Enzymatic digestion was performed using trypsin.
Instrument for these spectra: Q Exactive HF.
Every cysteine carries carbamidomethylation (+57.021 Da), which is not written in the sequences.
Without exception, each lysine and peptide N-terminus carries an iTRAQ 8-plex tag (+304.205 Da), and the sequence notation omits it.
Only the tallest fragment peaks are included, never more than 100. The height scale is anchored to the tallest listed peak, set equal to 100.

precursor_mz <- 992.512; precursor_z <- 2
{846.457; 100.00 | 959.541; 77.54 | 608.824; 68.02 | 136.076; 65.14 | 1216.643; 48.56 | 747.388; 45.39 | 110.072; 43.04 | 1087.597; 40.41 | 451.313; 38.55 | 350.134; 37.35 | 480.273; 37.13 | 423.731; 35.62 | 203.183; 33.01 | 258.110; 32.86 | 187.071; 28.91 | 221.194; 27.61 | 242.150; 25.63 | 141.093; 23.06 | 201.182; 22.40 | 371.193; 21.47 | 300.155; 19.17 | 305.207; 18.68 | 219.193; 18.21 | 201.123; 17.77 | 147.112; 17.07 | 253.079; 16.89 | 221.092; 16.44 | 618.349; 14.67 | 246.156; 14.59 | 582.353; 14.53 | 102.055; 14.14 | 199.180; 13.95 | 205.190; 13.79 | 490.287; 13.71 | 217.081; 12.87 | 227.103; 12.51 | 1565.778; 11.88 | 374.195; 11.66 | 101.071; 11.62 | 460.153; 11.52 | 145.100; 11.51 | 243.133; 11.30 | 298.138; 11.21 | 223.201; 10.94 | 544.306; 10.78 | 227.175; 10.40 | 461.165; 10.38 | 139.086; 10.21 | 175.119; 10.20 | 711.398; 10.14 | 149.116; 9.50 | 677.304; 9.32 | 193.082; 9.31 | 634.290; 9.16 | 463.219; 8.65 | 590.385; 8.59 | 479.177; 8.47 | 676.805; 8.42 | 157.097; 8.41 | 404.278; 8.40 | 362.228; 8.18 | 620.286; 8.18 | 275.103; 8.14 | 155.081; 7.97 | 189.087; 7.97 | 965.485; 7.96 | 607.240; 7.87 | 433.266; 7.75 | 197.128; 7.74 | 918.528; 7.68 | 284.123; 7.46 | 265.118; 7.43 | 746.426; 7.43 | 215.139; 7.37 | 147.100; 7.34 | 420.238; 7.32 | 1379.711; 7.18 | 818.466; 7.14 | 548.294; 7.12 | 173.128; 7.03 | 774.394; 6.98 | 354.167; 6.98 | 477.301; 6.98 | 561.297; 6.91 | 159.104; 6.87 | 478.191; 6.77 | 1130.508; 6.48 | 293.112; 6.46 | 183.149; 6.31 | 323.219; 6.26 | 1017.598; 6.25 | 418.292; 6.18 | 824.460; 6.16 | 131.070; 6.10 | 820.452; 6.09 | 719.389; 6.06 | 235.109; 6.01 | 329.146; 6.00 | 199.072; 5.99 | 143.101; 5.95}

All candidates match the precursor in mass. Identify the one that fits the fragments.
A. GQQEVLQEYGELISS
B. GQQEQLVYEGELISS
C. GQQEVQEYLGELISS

A
Tally of matched b and y ions: 12 for A, 9 for B and 9 for C.

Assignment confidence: 99%
Labelled peaks:
193.082,y2
548.294,y5
362.228,b1
490.287,b2
618.349,b3
747.388,b4
846.457,b5
959.541,b6
1087.597,b7
1216.643,b8
1379.711,b9
1565.778,b11
818.466,a5
300.155,internal-GEL
350.134,internal-EYG
371.193,internal-LQE
463.219,internal-YGEL
478.191,internal-QEYG
479.177,internal-EYGE
101.071,Imm-Q
102.055,Imm-E
136.076,Imm-Y